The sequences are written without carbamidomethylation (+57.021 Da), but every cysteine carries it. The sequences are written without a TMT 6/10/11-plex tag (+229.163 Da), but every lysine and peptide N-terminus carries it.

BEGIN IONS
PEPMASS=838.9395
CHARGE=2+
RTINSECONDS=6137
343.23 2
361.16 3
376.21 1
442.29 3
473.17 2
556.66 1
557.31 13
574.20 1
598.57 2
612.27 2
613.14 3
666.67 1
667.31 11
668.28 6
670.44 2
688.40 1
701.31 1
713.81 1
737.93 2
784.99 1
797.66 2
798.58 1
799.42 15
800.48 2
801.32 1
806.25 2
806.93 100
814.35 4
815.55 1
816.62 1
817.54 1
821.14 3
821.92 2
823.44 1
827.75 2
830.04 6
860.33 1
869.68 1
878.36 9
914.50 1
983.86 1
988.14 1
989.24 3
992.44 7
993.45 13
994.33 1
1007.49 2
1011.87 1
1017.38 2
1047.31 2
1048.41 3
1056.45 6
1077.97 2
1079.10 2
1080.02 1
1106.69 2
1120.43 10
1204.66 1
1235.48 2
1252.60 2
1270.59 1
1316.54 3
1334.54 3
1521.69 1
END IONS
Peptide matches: {"LVDLEP(ox)GTMDSVR": 0.75, "LVDLEPGTM(ox)DSVR": 0.25}
Too few site-determining ions to place the modification firmly.
Observed mass: 1675.864 Da
Annotated peaks for the leading candidate: {"y3": 361.16, "b2": 442.29, "b3": 557.31, "b4": 670.44, "b5": 799.42, "b5 isotope": 800.48, "p-H2O++": 830.04, "y8": 878.36, "y9-H2O": 989.24, "y10": 1120.43, "y11": 1235.48, "y12": 1334.54}

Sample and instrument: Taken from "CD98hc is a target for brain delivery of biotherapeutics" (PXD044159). This sample is of Homo sapiens origin. The protease used was trypsin. The mass spectrometer used was Orbitrap Fusion, with CID as the fragmentation method. Expect fragment mass errors of up to 0.5 m/z.